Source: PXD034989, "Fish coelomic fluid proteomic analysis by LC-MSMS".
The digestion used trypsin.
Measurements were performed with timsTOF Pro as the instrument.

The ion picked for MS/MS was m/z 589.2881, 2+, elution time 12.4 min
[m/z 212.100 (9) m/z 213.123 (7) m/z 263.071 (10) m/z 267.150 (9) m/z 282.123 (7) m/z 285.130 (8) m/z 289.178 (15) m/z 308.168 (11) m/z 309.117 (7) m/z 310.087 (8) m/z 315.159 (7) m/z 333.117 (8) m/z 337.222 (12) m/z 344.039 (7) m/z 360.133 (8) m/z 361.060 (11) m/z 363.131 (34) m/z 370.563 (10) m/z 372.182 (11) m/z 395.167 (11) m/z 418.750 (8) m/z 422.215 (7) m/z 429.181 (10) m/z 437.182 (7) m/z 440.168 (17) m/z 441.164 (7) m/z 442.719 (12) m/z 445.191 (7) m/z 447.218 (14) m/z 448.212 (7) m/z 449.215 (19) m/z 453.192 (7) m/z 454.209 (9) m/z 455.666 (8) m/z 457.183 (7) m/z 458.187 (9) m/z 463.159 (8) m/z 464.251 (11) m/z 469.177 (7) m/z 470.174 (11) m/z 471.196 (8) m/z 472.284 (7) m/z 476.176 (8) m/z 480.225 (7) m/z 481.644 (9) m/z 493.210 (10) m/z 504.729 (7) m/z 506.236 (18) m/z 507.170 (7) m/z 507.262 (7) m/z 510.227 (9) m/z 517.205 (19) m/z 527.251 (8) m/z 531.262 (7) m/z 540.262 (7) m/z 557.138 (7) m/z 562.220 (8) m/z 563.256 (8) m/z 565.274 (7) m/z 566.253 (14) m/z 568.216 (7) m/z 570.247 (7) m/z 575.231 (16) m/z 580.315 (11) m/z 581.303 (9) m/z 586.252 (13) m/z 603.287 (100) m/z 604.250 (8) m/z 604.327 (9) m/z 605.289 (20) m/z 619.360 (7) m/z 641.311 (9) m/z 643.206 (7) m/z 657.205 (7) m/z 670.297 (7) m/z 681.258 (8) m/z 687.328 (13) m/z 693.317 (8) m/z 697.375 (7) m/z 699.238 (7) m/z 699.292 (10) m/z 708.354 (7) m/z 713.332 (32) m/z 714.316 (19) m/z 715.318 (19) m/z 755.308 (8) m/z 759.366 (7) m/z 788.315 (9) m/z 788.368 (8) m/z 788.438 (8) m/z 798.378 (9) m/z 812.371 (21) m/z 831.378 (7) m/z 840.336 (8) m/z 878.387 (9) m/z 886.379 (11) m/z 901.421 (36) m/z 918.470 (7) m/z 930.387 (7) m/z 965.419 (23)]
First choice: VISM(ox)QPGGNMK [99%]
PTMs: oxidation on M4
Calculated mass: 1176.5631 Da
Bond coverage: 6 of 10
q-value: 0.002
Residues the ladder does not order: V1-I2, G8-K11
Peak identities: 449.215 (y4), 506.236 (y5 +G), 603.287 (y6 +P), 878.387 (y8 +M(ox)Q), 965.419 (y9 +S), 447.218 (b4), 586.252 (y6-NH3), 714.316 (y7-NH3), 901.421 (y9-CH4SO)